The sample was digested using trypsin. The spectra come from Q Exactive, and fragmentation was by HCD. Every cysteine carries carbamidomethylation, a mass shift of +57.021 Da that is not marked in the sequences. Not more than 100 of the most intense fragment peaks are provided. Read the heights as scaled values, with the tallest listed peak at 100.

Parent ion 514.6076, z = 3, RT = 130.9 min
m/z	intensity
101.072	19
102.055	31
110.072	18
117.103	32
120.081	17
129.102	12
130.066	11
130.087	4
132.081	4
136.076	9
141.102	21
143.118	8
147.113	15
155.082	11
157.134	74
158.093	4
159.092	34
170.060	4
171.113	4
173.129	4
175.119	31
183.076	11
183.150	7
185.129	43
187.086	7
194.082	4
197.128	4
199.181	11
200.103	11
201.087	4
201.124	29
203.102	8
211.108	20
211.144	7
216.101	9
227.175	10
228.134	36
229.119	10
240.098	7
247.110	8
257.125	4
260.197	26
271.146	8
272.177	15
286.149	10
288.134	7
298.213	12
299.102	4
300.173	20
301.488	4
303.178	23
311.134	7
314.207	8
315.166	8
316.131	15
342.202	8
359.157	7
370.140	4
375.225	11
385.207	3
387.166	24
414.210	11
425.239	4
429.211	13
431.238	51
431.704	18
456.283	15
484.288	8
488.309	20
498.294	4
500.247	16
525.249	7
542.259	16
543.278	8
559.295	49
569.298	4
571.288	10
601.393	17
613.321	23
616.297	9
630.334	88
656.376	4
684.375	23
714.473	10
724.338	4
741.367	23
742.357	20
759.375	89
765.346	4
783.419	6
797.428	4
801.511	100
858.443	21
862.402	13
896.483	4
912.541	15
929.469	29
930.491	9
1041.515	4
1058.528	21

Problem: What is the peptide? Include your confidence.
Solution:
#1 ALLWEAVEAQQQR (very high, 99%)

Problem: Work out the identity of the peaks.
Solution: y1 +R at 175.119, y2 +Q at 303.178, y3 +Q at 431.238, y4 +Q at 559.295, y5 +A at 630.334, y6 +E at 759.375, y7 +V at 858.443, y9 +EA at 1058.528, b2 +AL at 185.129, b3 +L at 298.213, b4 +W at 484.288, b6 +EA at 684.375, y1-NH3 at 158.093, y2-NH3 at 286.149, y3-NH3 at 414.210, y6-H2O at 741.367, y6-NH3 at 742.357, a2 at 157.134, a6 at 656.376, int(AV-CO) at 143.118, int(AV) at 171.113, int(EA-H2O) at 183.076, int(LL-CO) at 199.181, int(AQ) at 200.103, int(EA) at 201.087, int(VE-CO) at 201.124, int(VE-H2O) at 211.108, int(LL) at 227.175, int(VE) at 229.119, int(QQ) at 257.125, int(LW-CO) at 272.177, int(WE-CO) at 288.134, int(LW) at 300.173, int(WE) at 316.131, int(WEA) at 387.166, int(LWE) at 429.211, int(LWEA) at 500.247, immonium Q at 101.072, immonium E at 102.055, immonium W at 159.092

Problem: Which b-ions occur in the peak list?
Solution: b2, b3, b4 and b6.

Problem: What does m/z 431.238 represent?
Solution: m/z 431.238 is identified as y3, representing the last 3 residues (QQR), charge 1+.

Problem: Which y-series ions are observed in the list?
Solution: y1, y2, y3, y4, y5, y6, y7 and y9.